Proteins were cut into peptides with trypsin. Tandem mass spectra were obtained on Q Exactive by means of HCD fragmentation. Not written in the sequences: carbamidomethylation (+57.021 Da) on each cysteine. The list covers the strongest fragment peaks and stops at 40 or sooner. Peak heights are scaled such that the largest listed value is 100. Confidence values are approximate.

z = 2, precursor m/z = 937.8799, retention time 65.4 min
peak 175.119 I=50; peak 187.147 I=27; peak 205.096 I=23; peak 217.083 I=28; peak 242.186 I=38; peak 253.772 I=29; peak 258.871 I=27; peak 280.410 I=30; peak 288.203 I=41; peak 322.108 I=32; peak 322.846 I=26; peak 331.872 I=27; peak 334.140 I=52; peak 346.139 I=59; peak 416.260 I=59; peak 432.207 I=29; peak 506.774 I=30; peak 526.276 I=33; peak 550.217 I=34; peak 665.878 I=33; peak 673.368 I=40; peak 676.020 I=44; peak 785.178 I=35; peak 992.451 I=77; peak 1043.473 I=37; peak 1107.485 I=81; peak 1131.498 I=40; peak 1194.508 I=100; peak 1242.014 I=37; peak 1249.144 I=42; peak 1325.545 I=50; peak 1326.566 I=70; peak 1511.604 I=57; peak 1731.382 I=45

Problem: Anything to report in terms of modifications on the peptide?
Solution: Yes, it is modified: oxidation on M11.

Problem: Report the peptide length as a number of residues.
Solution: Residue count: 16.

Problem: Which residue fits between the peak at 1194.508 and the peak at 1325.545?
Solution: The observed gap, 131.037, agrees with the residue mass of methionine (M), 131.040.

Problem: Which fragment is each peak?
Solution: 175.119 [y1+]; 288.203 [y2+]; 416.260 [y3+]; 673.368 [y5+]; 992.451 [y8+]; 1107.485 [y9+]; 1194.508 [y10+]; 1325.545 [y11+]; 1511.604 [y13+]; 217.083 [b2+]; 550.217 [b5+]; 1043.473 [y9-CH4SO+]; 346.139 [b3-H2O+]; 205.096 [FG internal]; 334.140 [FGE internal]

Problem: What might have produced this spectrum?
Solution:
1. DTFGEMSDGDM[Oxidation]QEQLR 99%

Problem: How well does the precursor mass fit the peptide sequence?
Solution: Error in ppm: -0.3 (calculated m/z 937.8802).

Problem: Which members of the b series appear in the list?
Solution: b2 and b5.

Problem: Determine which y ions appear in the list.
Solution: y1, y2, y3, y5, y8, y9, y10, y11 and y13.

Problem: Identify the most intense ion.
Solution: Identity of m/z 1194.508: y10+ - the last 10 residues (SDGDMQEQLR), charge 1+.